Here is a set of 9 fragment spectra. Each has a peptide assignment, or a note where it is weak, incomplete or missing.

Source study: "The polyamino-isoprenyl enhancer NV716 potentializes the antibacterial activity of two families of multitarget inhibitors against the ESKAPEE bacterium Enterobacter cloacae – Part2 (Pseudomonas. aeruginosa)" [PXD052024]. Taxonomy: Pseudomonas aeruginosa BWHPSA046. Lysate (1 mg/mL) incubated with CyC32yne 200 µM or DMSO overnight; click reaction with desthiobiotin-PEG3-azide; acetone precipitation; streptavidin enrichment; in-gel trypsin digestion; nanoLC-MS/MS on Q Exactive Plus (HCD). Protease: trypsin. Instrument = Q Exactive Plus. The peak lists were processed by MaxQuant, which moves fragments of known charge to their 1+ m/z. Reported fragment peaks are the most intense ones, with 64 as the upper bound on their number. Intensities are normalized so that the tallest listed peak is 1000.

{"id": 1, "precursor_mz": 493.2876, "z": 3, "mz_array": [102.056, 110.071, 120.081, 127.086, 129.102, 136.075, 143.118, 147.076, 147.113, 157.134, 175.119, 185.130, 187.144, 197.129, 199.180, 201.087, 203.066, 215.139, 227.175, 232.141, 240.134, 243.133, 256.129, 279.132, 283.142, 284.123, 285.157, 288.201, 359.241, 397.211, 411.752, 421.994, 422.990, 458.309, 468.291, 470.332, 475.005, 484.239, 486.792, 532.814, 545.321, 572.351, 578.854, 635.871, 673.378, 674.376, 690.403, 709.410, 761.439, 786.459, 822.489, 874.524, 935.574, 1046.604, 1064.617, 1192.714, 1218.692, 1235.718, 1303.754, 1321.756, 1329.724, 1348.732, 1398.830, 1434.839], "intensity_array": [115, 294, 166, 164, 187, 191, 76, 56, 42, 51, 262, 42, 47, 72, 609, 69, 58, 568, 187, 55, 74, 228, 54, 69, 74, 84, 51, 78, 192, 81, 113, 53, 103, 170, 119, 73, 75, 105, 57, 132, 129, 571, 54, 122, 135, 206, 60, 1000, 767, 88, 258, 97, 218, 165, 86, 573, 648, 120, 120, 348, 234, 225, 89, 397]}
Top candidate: LEK(carb)ELLHNVALR
Est. probability: 0.90
Elemental formula: C65H112N20O19
Error: -0.2 ppm
Annotation: 102.056 -> immonium E | 110.071 -> immonium H | 157.134 -> int(AL-CO) | 175.119 -> y1 | 185.130 -> int(AL) | 199.180 -> int(LL-CO) | 215.139 -> a2 | 227.175 -> int(LL) | 243.133 -> b2 | 285.157 -> int(NVA) | 288.201 -> y2 | 359.241 -> y3 | 397.211 -> b3-NH3 | 411.752 -> y7++ | 458.309 -> y4 | 468.291 -> y8++ | 532.814 -> y9++ | 572.351 -> y5 | 674.376 -> y11-NH3++ | 709.410 -> y6 | 822.489 -> y7 | 935.574 -> y8 | 1046.604 -> y9-H2O | 1064.617 -> y9 | 1218.692 -> y10-NH3 | 1235.718 -> y10 | 1303.754 -> b11

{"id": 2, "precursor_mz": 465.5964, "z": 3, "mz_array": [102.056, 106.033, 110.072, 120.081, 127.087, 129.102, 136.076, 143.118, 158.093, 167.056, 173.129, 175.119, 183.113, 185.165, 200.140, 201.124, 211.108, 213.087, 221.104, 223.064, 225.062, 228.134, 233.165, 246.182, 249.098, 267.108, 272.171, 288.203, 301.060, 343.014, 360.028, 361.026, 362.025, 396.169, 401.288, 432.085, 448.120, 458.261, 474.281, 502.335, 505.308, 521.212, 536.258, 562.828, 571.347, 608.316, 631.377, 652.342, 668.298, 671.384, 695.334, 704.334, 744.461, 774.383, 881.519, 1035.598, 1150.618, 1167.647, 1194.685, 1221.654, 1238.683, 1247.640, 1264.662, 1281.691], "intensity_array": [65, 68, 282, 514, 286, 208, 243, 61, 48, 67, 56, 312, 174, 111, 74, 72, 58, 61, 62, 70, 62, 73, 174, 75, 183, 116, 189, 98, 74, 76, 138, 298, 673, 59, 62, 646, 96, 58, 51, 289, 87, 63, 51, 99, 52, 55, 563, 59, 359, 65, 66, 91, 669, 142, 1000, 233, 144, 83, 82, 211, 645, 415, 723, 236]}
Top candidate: INDK(carb)HIETILR
Est. probability: 0.85
Could also be: anything else 0.15
Elemental formula: C60H103N19O19
Error: -0.3 ppm
Species: Pseudomonas aeruginosa
Annotation: 102.056 -> immonium E | 110.072 -> immonium H | 158.093 -> y1-NH3 | 175.119 -> y1 | 200.140 -> a2 | 211.108 -> b2-NH3 | 228.134 -> b2 | 288.203 -> y2 | 401.288 -> y3 | 502.335 -> y4 | 631.377 -> y5 | 744.461 -> y6 | 881.519 -> y7 | 1035.598 -> y8-NH3 | 1150.618 -> y9-NH3 | 1167.647 -> y9 | 1264.662 -> y10-NH3 | 1281.691 -> y10

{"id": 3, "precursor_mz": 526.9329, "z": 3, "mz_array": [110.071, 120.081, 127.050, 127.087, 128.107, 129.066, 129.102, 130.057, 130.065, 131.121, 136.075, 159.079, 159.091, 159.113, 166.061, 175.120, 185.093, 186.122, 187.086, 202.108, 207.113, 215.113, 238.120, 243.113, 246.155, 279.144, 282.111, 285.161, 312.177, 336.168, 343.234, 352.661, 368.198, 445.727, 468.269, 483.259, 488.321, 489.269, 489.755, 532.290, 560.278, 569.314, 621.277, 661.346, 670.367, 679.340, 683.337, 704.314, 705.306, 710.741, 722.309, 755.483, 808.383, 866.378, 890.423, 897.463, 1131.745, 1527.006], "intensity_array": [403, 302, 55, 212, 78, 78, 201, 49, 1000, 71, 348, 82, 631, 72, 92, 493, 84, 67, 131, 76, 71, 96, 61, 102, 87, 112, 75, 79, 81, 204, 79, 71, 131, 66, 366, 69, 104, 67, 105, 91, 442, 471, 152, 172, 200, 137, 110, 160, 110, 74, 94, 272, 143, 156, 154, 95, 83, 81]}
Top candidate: (fo)-IHGITEETTTGVHR
Est. probability: 0.85
Could also be: anything else 0.15
Elemental formula: C66H107N21O24
Error: -1.8 ppm
Species: Pseudomonas aeruginosa
Annotation: 110.071 -> immonium H | 175.120 -> y1 | 279.144 -> b2 | 285.161 -> y5++ | 312.177 -> y2 | 336.168 -> b3 | 468.269 -> y4 | 532.290 -> b5-H2O | 569.314 -> y5 | 670.367 -> y6 | 679.340 -> b6 | 808.383 -> b7

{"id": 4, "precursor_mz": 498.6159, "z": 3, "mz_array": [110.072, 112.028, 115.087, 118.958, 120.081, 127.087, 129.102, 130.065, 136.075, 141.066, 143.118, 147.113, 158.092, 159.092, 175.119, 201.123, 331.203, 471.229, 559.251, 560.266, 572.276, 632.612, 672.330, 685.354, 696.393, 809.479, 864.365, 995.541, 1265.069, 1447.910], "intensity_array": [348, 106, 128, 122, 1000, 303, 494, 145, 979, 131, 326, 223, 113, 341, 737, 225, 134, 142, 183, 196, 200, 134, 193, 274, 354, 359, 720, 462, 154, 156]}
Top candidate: RQE(cam)TLLTTAIYK
Est. probability: 0.25
Could also be: (cam)-RQETLLTTAIYK 0.10; anything else 0.65
Annotation under the best match: 129.102 -> y1-H2O | 136.075 -> immonium Y | 147.113 -> y1 | 471.229 -> b3 | 572.276 -> b4 | 685.354 -> b5 | 696.393 -> y6 | 809.479 -> y7

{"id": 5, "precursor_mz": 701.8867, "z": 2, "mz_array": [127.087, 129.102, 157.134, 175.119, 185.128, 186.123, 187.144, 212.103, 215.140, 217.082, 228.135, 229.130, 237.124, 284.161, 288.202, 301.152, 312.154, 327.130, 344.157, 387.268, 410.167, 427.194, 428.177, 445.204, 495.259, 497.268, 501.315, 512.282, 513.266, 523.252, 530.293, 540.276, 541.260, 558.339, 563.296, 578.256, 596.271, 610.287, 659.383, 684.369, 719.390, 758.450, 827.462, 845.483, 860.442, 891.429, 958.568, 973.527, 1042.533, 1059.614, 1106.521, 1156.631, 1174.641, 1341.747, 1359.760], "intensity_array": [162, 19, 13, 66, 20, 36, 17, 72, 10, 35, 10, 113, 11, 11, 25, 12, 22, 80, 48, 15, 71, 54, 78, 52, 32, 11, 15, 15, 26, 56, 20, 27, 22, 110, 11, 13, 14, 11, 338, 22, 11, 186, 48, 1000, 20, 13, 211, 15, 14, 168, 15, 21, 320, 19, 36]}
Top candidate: GK(carb)DTISVTGNVLR
Est. probability: 0.90
Elemental formula: C58H103N19O21
Error: +0.9 ppm
Annotation: 175.119 -> y1 | 187.144 -> int(TI-CO) | 212.103 -> b2-NH3 | 215.140 -> int(TI) | 217.082 -> int(DT) | 229.130 -> b2 | 288.202 -> y2 | 327.130 -> b3-NH3 | 344.157 -> b3 | 387.268 -> y3 | 427.194 -> b4-H2O | 428.177 -> b4-NH3 | 445.204 -> b4 | 501.315 -> y4 | 540.276 -> b5-H2O | 541.260 -> b5-NH3 | 558.339 -> y5 | 659.383 -> y6 | 758.450 -> y7 | 845.483 -> y8 | 958.568 -> y9 | 1059.614 -> y10 | 1156.631 -> y11-H2O | 1174.641 -> y11

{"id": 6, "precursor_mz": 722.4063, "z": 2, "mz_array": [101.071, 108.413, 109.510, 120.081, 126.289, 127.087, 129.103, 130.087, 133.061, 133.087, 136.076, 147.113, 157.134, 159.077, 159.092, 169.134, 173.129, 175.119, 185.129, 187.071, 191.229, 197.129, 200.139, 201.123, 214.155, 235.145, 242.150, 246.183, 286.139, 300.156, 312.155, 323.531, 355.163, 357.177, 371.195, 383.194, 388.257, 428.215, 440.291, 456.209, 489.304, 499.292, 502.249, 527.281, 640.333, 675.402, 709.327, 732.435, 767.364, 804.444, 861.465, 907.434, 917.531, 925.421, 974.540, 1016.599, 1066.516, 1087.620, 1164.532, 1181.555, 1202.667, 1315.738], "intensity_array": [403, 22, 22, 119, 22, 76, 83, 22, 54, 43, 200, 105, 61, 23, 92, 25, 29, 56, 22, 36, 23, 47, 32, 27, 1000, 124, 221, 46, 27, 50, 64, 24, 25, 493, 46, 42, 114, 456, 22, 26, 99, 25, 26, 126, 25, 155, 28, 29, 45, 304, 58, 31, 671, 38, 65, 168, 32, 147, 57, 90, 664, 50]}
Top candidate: (cam)-ALDAVIESVTGALK
Est. probability: 0.85
Could also be: anything else 0.15
Elemental formula: C63H110N16O22
Error: -0.0 ppm
Species: Pseudomonas aeruginosa
Annotation: 101.071 -> a1 | 129.103 -> y1-H2O | 130.087 -> y1-NH3 | 147.113 -> y1 | 157.134 -> int(AL-CO) | 159.077 -> int(TG) | 173.129 -> int(VT-CO) | 185.129 -> int(AL) | 187.071 -> int(DA) | 201.123 -> int(VT) | 214.155 -> a2 | 242.150 -> b2 | 286.139 -> int(DAV) | 300.156 -> int(LDA) | 357.177 -> b3 | 388.257 -> y4 | 428.215 -> b4 | 489.304 -> y5 | 527.281 -> b5 | 675.402 -> y7 | 804.444 -> y8 | 917.531 -> y9 | 1016.599 -> y10 | 1202.667 -> y12 | 1315.738 -> y13

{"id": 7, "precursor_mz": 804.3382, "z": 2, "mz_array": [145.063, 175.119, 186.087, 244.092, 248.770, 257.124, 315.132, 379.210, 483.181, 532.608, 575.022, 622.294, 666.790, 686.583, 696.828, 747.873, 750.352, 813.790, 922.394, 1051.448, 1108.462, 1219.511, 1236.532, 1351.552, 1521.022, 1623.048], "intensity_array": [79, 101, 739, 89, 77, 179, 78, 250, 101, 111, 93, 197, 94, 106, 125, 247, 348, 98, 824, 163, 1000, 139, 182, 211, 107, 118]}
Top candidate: ANADQGEGDQNE(cam)FR
Est. probability: 0.50
Could also be: anything else 0.50
Annotation: 175.119 -> y1 | 186.087 -> b2 | 244.092 -> int(DQ) | 257.124 -> b3 | 315.132 -> int(ADQ) | 483.181 -> b5-NH3 | 622.294 -> y4 | 750.352 -> y5 | 922.394 -> y7 | 1051.448 -> y8 | 1108.462 -> y9 | 1219.511 -> y10-NH3 | 1236.532 -> y10 | 1351.552 -> y11

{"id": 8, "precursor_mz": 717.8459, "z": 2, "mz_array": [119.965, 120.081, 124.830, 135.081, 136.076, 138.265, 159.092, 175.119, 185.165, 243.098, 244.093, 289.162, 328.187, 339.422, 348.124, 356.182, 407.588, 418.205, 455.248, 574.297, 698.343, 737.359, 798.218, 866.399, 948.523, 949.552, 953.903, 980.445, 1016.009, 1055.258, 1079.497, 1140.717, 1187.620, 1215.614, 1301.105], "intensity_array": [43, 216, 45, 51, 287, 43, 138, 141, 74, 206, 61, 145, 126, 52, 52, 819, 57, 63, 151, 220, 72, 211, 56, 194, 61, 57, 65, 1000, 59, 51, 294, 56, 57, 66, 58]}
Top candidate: (fo)-DVLVNEYGVEGGR
Est. probability: 0.90
Elemental formula: C61H95N17O23
Error: -1.0 ppm
Species: Pseudomonas aeruginosa
Annotation: 136.076 -> immonium Y | 175.119 -> y1 | 243.098 -> b2 | 244.093 -> int(NE) | 289.162 -> y3 | 328.187 -> a3 | 356.182 -> b3 | 418.205 -> y4 | 455.248 -> b4 | 574.297 -> y6 | 698.343 -> b6 | 737.359 -> y7 | 866.399 -> y8 | 980.445 -> y9

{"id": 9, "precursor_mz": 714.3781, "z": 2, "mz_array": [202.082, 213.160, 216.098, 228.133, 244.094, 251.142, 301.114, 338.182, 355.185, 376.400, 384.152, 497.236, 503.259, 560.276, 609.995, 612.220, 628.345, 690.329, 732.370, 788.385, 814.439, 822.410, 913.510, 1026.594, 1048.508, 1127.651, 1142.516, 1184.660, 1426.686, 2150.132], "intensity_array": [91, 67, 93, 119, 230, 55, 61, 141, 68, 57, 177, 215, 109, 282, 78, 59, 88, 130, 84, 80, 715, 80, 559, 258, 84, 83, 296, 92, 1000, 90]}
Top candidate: NEGTIVSVSD(-h2o)GIVR
Est. probability: 0.25
Could also be: NEGTIVSVS(-h2o)DGIVR 0.10; anything else 0.65
Annotation under the best match: 213.160 -> int(IV) | 216.098 -> a2 | 244.094 -> b2 | 301.114 -> b3 | 384.152 -> b4-H2O | 497.236 -> b5-H2O | 628.345 -> y6 | 814.439 -> y8 | 913.510 -> y9 | 1026.594 -> y10 | 1127.651 -> y11 | 1184.660 -> y12